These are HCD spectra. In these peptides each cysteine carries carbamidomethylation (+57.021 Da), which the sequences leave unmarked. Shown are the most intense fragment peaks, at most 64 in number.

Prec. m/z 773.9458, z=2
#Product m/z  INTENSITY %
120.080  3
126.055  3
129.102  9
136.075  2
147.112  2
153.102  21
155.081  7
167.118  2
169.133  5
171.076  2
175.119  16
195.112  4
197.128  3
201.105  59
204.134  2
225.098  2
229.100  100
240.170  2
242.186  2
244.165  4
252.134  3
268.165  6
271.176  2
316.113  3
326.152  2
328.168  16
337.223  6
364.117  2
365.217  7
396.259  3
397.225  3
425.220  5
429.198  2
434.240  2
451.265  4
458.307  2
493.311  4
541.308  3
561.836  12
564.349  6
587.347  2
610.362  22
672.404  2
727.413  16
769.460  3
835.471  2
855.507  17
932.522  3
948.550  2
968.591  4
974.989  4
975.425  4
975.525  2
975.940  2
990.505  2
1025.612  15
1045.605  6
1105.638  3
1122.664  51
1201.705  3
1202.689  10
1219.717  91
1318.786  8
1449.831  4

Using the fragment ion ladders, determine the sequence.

At charge 2+, a precursor m/z of 773.9458 gives a neutral mass of 1545.877 Da.

y ions read from the C-terminal end; the starting point is water plus a proton (19.018):
y1 175.119: +156.101 = R
y3 451.265: +276.146 = a gap, perhaps L/I + Y
y4 564.349: +113.084 = L/I
y5 727.413: +163.064 = Y
y6 855.507: +128.094 = K
y7 968.591: +113.084 = L/I
y8 1025.612: +57.021 = G
y9 1122.664: +97.052 = P
y10 1219.717: +97.053 = P
y11 1318.786: +99.069 = V
y12 1449.831: +131.045 = M
End of the y ladder to MH+: 97.05 = P

b ions in order from the N-terminus, measured from a proton (1.007):
b2 229.100: +228.093 = a gap, perhaps D + L/I, or E + V, or M + P, or N + N
b3 328.168: +99.068 = V
b4 425.220: +97.052 = P

That gives PMVPPGLKYL{276.146}R; these steps do not settle the rest. Mass does not tell L from I, so L stands for either.

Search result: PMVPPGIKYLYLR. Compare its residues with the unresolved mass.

276.146 Da is YL, whose residues add up to 276.147.
Whole peptide: calculated 1545.874 Da, measured 1545.877.

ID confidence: 99%
Identified fragments:
m/z 136.075: imm Y
m/z 155.081: int. PG
m/z 167.118: int. PP-CO
m/z 169.133: int. VP-CO
m/z 175.119: y1
m/z 195.112: int. PP
m/z 197.128: int. VP
m/z 201.105: a2
m/z 229.100: b2
m/z 242.186: int. IK
m/z 252.134: int. PPG
m/z 268.165: int. PGI
m/z 271.176: y2-NH3
m/z 328.168: b3
m/z 365.217: int. PPGI
m/z 396.259: int. PGIK
m/z 397.225: a4
m/z 425.220: b4
m/z 434.240: y3-NH3
m/z 451.265: y3
m/z 493.311: int. PPGIK
m/z 561.836: y9²⁺
m/z 564.349: y4
m/z 610.362: y10²⁺
m/z 672.404: int. PGIKYL
m/z 727.413: y5
m/z 855.507: y6
m/z 968.591: y7
m/z 1025.612: y8
m/z 1105.638: y9-NH3
m/z 1122.664: y9
m/z 1202.689: y10-NH3
m/z 1219.717: y10
m/z 1318.786: y11
m/z 1449.831: y12